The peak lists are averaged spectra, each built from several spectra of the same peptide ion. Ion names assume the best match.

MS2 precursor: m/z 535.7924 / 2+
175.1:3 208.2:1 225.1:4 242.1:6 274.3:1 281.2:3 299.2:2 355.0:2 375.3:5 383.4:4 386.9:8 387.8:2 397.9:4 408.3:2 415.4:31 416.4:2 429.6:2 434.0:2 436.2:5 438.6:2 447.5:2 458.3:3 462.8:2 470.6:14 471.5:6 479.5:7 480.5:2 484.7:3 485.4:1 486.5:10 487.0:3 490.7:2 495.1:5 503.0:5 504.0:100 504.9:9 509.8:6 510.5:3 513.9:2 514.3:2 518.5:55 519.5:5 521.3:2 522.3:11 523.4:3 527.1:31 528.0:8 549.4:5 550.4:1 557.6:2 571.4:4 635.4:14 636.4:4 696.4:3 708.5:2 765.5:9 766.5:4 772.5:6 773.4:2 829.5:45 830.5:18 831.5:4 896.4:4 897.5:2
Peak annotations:
| m/z | ion |
|---|---|
| 829.5 | y(7) |
| 527.1 | parent-H2O^2+ |
| 415.4 | y(7)^2+ |
| 830.5 | y(7) isotope |
| 635.4 | y(5) |
| 522.3 | y(4) |
| 386.9 | y(6)^2+ |
| 242.1 | b(2) |
| 772.5 | y(6) |
| 549.4 | b(5) |
| 375.3 | y(3) |
| 436.2 | b(4) |
| 896.4 | b(8) |
| 636.4 | y(5) isotope |
| 225.1 | b(2)-NH3 |
| 281.2 | b(3)-H2O |
| 175.1 | y(1) |
| 523.4 | y(4) isotope |
| 696.4 | b(6) |
| 897.5 | b(8) isotope |
| 773.4 | y(6) isotope |
| 550.4 | b(5) isotope |
Shortlist:
#1 LQGHLM[Oxidation]TVR [99%]
Elemental formula: C45H79N15O13S; Backbone bonds with an ion: 6 of 8

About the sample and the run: Sample from Rattus norvegicus. Spectra were acquired by CID fragmentation. Fragment m/z values are accurate only to about 0.5.